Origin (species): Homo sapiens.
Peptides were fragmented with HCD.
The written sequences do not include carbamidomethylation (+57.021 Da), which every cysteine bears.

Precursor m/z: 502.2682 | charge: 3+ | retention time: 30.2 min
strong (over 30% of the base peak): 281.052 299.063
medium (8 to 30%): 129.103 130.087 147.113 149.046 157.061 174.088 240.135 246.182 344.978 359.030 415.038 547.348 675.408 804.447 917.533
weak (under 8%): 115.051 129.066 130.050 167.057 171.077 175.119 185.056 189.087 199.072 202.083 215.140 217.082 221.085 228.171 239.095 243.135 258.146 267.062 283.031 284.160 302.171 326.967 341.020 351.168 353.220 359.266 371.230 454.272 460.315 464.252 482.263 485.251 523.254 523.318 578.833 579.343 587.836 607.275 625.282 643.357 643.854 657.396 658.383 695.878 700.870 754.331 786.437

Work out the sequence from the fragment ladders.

For precursor m/z 502.2682 and charge 3+: neutral mass 1503.783 Da.

y series from the C-terminal end, starting value H2O + H+ (19.018):
y1 147.113: +128.095 = K
y2 246.182: +99.069 = V
y3 359.266: +113.084 = L/I
y4 460.315: +101.049 = T
y5 547.348: +87.033 = S
y6 675.408: +128.060 = Q
y7 804.447: +129.039 = E
y8 917.533: +113.086 = L/I
Step from the final y ion to the whole peptide (MH+): 587.26 = a gap of unknown composition

That gives <gap 587.26>LEQSTLVK; these steps do not settle the rest. L = Leu or Ile.

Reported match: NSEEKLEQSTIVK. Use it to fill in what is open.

Gap 587.26 -> NSEEK (587.255)
The peptide's calculated mass is 1503.778 Da.

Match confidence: 99%
Annotated peaks:
147.11 → y1
246.18 → y2
359.27 → y3
460.32 → y4
547.35 → y5
675.41 → y6
804.45 → y7
917.53 → y8
523.32 → y9++
587.84 → y10++
695.88 → y12++
464.25 → y12+++
202.08 → b2
129.10 → y1-H2O
130.09 → y1-NH3
228.17 → y2-H2O
657.40 → y6-H2O
658.38 → y6-NH3
786.44 → y7-H2O
578.83 → y10-H2O++
643.36 → y11-H2O++
643.85 → y11-NH3++
185.06 → b2-NH3
174.09 → a2
284.16 → internal STI-H2O
302.17 → internal STI
353.22 → internal EKL-H2O
371.23 → internal EKL